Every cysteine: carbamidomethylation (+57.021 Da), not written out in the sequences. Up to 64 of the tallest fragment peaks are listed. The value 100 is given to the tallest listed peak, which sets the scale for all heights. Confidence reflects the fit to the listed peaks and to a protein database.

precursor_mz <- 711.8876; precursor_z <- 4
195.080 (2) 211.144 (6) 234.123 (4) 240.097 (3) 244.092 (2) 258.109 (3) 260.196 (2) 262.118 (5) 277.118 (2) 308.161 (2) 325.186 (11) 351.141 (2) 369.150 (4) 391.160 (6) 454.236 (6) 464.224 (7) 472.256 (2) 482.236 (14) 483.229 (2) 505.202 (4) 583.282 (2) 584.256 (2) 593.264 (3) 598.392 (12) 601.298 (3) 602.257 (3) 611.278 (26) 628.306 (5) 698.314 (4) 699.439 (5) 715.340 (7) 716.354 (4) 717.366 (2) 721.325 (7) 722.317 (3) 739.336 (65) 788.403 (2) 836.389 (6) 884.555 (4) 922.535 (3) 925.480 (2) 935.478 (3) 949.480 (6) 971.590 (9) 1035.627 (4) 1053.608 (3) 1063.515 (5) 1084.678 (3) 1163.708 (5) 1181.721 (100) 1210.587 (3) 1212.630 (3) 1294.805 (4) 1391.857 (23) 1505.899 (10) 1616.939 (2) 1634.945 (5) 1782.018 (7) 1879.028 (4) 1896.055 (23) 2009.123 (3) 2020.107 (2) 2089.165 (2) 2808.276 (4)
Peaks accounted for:
260.196,y2
598.392,y5
699.439,y6
884.555,y8
971.590,y9
1084.678,y10
1181.721,y11
1294.805,y12
1391.857,y13
1505.899,y14
1634.945,y15
1782.018,y16
1896.055,y17
2009.123,y18
1053.608,y19++
369.150,b4
482.236,b5
611.278,b6
739.336,b7
836.389,b8
949.480,b9
1063.515,b10
1210.587,b11
1163.708,y11-H2O
1616.939,y15-H2O
1879.028,y17-NH3
2089.165,y19-NH3
351.141,b4-H2O
464.224,b5-H2O
593.264,b6-H2O
721.325,b7-H2O
722.317,b7-NH3
583.282,a6
211.144,int. PI
234.123,int. NF-CO
240.097,int. EQ-H2O
244.092,int. EN
258.109,int. EQ
262.118,int. NF
277.118,int. FE
325.186,int. PIN
391.160,int. NFE
472.256,int. PINF
505.202,int. NFEN
601.298,int. PINFE
715.340,int. PINFEN
Best hit: HGSSIEQPINFENPIPLSGKTPLQLK, probability 0.99
Calculated mass: 2843.5181 Da | Explained intensity: 89% | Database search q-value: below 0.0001 | Organism: Sordaria macrospora | Neutral mass: 2843.521 Da | Order not shown by the fragments: H1-S4, G19-K20, P22-Q24, L25-K26

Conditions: The specimen is from Sordaria macrospora. Sample details: strain: R19027 (wild type); genotype: wild type; genome: PRJNA391581; material: mycelium; time: 7 days; medium: BMM liquid medium; method: trypsin digestion, pH 8. Cleavage enzyme: trypsin.